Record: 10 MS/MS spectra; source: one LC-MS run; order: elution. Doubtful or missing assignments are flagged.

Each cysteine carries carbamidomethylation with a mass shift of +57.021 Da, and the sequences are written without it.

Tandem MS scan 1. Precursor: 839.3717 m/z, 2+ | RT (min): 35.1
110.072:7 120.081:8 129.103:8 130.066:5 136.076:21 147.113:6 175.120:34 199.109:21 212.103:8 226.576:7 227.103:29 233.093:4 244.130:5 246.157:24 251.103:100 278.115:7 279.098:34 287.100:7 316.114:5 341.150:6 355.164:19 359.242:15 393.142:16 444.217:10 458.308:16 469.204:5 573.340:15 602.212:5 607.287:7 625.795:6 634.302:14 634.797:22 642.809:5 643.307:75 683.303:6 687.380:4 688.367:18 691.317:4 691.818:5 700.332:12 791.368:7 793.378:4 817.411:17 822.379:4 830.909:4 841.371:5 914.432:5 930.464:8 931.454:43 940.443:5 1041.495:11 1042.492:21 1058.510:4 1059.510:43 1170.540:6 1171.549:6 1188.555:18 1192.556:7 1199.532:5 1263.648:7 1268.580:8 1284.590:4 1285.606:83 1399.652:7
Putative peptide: DYNPEQNEDN[+0.9840]VLAR
Confidence in the match: almost certain, 99%
Alternatives: n/a
Elemental formula: C69H104N20O29
Monoisotopic mass: 1676.7278 Da
Error: +0.6 ppm
Intensity explained: 83%
Peak annotations: 136.08 is Y immonium, 175.12 is y1, 199.11 is internal PE-CO, 212.10 is internal NP, 227.10 is internal PE, 246.16 is y2, 251.10 is a2, 278.12 is internal YN, 279.10 is b2, 341.15 is internal NPE, 355.16 is internal PEQ, 359.24 is y3, 393.14 is b3, 458.31 is y4, 469.20 is internal NPEQ, 573.34 is y5, 602.21 is b5-NH3, 634.30 is y11-H2O++, 634.80 is y11-NH3++, 643.31 is y11++, 688.37 is y6, 691.32 is y12-H2O++, 691.82 is y12-NH3++, 700.33 is y12++, 817.41 is y7, 914.43 is y8-NH3, 931.45 is y8, 1041.50 is y9-H2O, 1042.49 is y9-NH3, 1059.51 is y9, 1170.54 is y10-H2O, 1171.55 is y10-H2O iso1, 1188.56 is y10, 1268.58 is y11-NH3, 1285.61 is y11, 1399.65 is y12

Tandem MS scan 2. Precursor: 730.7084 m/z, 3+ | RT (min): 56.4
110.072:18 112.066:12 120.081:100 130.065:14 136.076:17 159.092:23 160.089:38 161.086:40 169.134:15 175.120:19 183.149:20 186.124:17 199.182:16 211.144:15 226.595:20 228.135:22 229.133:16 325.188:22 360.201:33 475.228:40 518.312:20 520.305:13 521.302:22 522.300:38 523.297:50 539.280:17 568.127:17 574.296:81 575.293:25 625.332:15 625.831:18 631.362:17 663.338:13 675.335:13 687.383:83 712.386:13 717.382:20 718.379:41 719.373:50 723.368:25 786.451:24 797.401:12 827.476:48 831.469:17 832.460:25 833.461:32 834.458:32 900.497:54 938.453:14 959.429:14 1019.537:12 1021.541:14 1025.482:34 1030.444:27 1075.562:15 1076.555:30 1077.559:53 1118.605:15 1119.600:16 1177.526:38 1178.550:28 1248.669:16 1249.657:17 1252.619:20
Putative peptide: SSSLQSHTSN[+0.9840]FLNVLVDANR
Confidence in the match: about even, 50%
Alternatives: SSSLQ[+0.9840]SHTSNFLNVLVDANR (less likely, 20%); SSSLQSHTSNFLNVLVDANR via the M+1 peak (less likely, 15%)
Protein match: ATP synthase subunit delta, chloroplastic (ATPD, Q9SSS9)
Peak annotations (best match): 110.07 is H immonium, 120.08 is F immonium, 175.12 is y1, 360.20 is y3, 475.23 is y4, 574.30 is y5, 687.38 is y6, 786.45 is y7, 900.50 is y8, 1030.44 is b10, 1177.53 is b11

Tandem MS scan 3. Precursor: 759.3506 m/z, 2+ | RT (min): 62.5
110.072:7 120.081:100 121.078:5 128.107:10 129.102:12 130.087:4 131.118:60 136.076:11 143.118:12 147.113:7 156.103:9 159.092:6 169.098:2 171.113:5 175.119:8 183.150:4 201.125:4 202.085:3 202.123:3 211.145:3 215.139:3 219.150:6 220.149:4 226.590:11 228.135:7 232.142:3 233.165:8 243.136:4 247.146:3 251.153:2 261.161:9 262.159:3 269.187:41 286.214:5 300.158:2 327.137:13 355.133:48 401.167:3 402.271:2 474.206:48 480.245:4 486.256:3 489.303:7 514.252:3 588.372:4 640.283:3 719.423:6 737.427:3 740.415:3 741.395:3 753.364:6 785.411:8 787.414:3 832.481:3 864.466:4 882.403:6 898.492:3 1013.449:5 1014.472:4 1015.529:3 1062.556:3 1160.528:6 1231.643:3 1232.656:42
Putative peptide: GGIEFMELCGFEK via the M+1 peak
Confidence in the match: highly likely, 95%
Alternatives: n/a
Elemental formula: C67H101N15O21S2
Monoisotopic mass: 1515.6738 Da
Intensity explained: 25%
Peak annotations: 120.08 is F immonium, 129.10 is y1-H2O, 130.09 is y1-NH3, 147.11 is y1, 228.14 is b3, 300.16 is internal GIE, 480.25 is y4, 640.28 is y5, 753.36 is y6, 882.40 is y7, 1013.45 is y8, 1160.53 is y9

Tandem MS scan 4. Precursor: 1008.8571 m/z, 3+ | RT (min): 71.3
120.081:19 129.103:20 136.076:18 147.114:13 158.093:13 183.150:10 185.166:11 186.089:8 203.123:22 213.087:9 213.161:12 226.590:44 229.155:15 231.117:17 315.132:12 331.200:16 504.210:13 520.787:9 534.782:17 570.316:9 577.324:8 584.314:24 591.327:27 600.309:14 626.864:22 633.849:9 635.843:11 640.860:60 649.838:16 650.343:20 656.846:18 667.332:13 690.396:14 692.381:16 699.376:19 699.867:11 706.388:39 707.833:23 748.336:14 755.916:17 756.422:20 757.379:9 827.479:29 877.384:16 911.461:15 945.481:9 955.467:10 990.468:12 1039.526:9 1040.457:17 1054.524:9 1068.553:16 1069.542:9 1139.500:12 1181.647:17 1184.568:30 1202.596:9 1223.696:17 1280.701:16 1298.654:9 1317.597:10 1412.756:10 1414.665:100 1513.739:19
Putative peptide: KPVEKEDEIIVMVVPDYQMLEYVEK via the M+1 peak
Confidence in the match: almost certain, 99%
Alternatives: n/a
Elemental formula: C137H219N29O43S2
Monoisotopic mass: 3022.5283 Da
Intensity explained: 55%
Peak annotations: 129.10 is y1-H2O, 136.08 is Y immonium, 147.11 is y1, 185.17 is internal IV-CO, 203.12 is internal VM-CO, 213.09 is internal PD, 213.16 is internal IV, 231.12 is internal VM, 504.21 is internal PDYQ, 534.78 is b9++, 591.33 is b10++, 640.86 is b11++, 667.33 is y5, 706.39 is b12++, 707.83 is y11++, 748.34 is internal PDYQML, 755.92 is b13++, 756.42 is b13++ iso1, 757.38 is y12++, 911.46 is y7, 955.47 is b8, 1039.53 is y8, 1068.55 is b9, 1181.65 is b10, 1184.57 is y9-H2O, 1202.60 is y9, 1280.70 is b11, 1317.60 is y10, 1414.67 is y11, 1513.74 is y12

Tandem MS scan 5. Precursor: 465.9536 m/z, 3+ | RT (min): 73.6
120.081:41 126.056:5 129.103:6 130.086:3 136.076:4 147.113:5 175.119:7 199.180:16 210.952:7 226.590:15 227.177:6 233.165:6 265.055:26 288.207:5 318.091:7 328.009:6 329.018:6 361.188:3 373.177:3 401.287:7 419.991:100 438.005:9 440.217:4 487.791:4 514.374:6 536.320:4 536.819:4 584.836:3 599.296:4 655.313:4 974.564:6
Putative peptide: LIPPPSFEILLR via the M+1 peak
Confidence in the match: almost certain, 99%
Alternatives: n/a
Elemental formula: C68H111N15O16
Monoisotopic mass: 1393.8333 Da
Intensity explained: 34%
Peak annotations: 120.08 is F immonium, 175.12 is y1, 199.18 is a2, 227.18 is b2, 288.21 is y2, 401.29 is y3, 487.79 is y8++, 514.37 is y4, 536.32 is y9++, 536.82 is y9++ iso1, 584.84 is y10++, 655.31 is internal PPPSFE, 974.56 is y8

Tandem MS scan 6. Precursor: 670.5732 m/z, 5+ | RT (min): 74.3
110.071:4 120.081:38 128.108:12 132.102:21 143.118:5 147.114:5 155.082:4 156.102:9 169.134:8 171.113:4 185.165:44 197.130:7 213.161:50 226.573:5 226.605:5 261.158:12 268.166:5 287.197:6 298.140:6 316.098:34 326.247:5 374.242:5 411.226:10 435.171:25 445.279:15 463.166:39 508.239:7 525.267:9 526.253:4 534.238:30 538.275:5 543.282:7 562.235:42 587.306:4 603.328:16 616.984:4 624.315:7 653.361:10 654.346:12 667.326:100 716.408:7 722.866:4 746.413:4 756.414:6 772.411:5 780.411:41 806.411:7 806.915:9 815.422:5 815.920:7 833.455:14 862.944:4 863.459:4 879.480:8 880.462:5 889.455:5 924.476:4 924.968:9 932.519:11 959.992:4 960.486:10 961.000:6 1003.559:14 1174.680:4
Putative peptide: VLIPVAVCHALGHVTSNVSFAAVAVSFTHTIK via the M+3 peak
Confidence in the match: about even, 50%
Alternatives: VLIPVAVCHALGHVTSN[+0.9840]VSFAAVAVSFTHTIK via the M+2 peak (less likely, 10%)
Deamidation and a 13C precursor both add about 1 Da.
Peak annotations (best match): 110.07 is H immonium, 120.08 is F immonium, 147.11 is y1, 185.17 is a2, 213.16 is b2, 268.17 is internal PVA, 326.25 is b3, 746.41 is y6, 833.46 is y7, 932.52 is y8, 1003.56 is y9

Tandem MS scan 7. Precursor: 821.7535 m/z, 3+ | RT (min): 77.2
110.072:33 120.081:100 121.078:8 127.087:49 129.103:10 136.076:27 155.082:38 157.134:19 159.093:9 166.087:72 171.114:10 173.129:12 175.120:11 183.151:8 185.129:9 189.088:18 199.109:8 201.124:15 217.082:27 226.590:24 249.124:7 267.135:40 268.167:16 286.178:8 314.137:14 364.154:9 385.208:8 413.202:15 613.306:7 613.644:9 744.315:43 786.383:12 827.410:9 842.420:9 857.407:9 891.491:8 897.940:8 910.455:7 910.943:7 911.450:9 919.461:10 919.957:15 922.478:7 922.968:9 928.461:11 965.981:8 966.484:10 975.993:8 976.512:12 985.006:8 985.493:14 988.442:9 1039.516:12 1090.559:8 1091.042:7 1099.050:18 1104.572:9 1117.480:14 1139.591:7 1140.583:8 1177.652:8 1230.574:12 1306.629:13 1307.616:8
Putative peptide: GPLNNWATHLSDPLHTTIIDTF
Confidence in the match: highly likely, 90%
Alternatives: n/a
Elemental formula: C112H167N29O34
Monoisotopic mass: 2462.2230 Da
Error: +6.3 ppm
Intensity explained: 57%
Cleavage: one end was not made by the enzyme
Peak annotations: 110.07 is H immonium, 120.08 is F immonium, 127.09 is a2, 155.08 is b2, 159.09 is W immonium, 166.09 is y1, 173.13 is internal LS-CO, 189.09 is internal DT-CO, 201.12 is internal LS, 217.08 is internal DT, 249.12 is y2-H2O, 267.14 is y2, 268.17 is b3, 364.15 is y3-H2O, 413.20 is internal LSDP, 827.41 is b15++, 919.46 is b17-H2O++, 919.96 is b17-NH3++, 928.46 is b17++, 975.99 is b18-H2O++, 985.01 is b18++, 1090.56 is b20-NH3++, 1099.05 is b20++, 1104.57 is b10, 1140.58 is b21-H2O++, 1306.63 is b12

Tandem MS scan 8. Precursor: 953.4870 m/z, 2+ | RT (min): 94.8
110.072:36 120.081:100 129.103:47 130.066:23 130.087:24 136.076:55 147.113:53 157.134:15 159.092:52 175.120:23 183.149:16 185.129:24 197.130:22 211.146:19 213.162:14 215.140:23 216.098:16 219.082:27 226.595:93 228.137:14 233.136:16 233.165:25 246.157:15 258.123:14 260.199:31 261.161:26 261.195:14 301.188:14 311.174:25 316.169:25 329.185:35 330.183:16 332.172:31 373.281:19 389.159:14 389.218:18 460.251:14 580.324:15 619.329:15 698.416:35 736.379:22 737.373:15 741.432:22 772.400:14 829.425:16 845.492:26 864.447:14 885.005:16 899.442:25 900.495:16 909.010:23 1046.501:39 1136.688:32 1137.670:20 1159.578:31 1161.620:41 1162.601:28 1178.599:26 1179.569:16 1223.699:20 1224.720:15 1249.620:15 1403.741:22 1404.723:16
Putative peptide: LAMVAM[+15.9949]LIFYFEAGQGK via the M+1 peak
Confidence in the match: highly likely, 95%
Alternatives: n/a
Elemental formula: C89H137N19O23S2
Monoisotopic mass: 1903.9576 Da
Intensity explained: 28%
Peak annotations: 120.08 is F immonium, 129.10 is y1-H2O, 130.09 is y1-NH3, 136.08 is Y immonium, 147.11 is y1, 157.13 is a2, 185.13 is b2, 316.17 is b3, 389.22 is y4, 460.25 is y5, 899.44 is y8, 1046.50 is y9, 1159.58 is y10

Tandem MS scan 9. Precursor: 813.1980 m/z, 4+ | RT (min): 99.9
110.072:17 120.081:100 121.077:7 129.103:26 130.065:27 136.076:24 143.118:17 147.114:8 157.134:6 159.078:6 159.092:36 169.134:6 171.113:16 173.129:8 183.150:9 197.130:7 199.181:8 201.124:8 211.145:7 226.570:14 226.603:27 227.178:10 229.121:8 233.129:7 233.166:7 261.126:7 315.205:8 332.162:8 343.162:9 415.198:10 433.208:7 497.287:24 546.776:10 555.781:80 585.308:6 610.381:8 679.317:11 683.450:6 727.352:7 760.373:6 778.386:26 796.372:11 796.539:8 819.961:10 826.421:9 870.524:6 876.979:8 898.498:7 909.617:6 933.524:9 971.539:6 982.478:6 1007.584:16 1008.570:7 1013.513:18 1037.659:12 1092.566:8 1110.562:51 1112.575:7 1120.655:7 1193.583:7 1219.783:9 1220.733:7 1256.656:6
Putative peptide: VAN[+0.9840]GDVKPNSWTLLDFGDVVIHLFLPPQR via the M+1 peak
Confidence in the match: about even, 45%
Alternatives: VANGDVKPNSWTLLDFGDVVIHLFLPPQR via the M+2 peak (about even, 40%)
Deamidation and a 13C precursor both add about 1 Da.
Peak annotations (best match): 110.07 is H immonium, 120.08 is F immonium, 143.12 is a2, 159.09 is W immonium, 171.11 is b2, 343.16 is b4, 433.21 is internal LDFG, 497.29 is y4, 610.38 is y10++, 870.52 is y7, 876.98 is y15++, 933.52 is y16++, 1007.58 is y8, 1112.58 is b21-H2O++, 1120.66 is y9

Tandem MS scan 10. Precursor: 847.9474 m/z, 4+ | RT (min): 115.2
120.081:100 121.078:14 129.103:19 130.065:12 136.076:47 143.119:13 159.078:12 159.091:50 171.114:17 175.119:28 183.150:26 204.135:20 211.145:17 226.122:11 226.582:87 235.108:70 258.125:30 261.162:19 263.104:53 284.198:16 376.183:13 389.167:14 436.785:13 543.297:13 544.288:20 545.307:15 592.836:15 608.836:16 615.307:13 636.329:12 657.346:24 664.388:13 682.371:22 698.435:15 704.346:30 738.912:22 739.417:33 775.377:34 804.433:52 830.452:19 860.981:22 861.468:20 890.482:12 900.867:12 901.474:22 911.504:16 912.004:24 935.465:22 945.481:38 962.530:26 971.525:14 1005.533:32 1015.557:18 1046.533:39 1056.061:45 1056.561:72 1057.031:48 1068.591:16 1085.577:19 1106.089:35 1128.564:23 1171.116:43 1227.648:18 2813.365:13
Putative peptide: DFIGSSTNLIMVTSTTLMLFAGRFGLAPSANR
Confidence in the match: highly likely, 90%
Alternatives: n/a
Elemental formula: C150H242N40O45S2
Monoisotopic mass: 3387.7319 Da
Error: +8.4 ppm
Intensity explained: 42%
Cleavage: one end was not made by the enzyme
Peak annotations: 120.08 is F immonium, 175.12 is y1, 235.11 is a2, 263.10 is b2, 376.18 is b3, 544.29 is y5, 608.84 is y12++, 682.37 is y13++, 738.91 is y14++, 739.42 is y14++ iso1, 804.43 is y15++, 860.98 is y16++, 911.50 is y17++, 912.00 is y17++ iso1, 935.47 is b9, 1005.53 is y19++, 1056.06 is y20++, 1056.56 is y20++ iso1, 1171.12 is y22++, 1227.65 is y23++

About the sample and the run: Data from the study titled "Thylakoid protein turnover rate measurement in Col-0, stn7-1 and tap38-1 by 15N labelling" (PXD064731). Sample organism: Arabidopsis thaliana. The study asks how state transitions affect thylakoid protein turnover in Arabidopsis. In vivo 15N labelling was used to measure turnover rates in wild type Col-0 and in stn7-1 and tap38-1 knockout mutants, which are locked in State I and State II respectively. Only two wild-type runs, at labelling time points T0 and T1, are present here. Thylakoid proteins reduced (TCEP), alkylated (iodoacetamide), trypsin in-solution digest, C18 desalting; nano-LC (Ultimate 3000, PepMap C18) on Orbitrap Exploris 240 with a long acetonitrile gradient; 15N metabolic labelling for turnover. Experimental condition: strain: Col-0; genotype: wild type; treatment: 15N metabolic labelling. enzyme=trypsin. Run on Orbitrap Exploris 240, fragmented with HCD.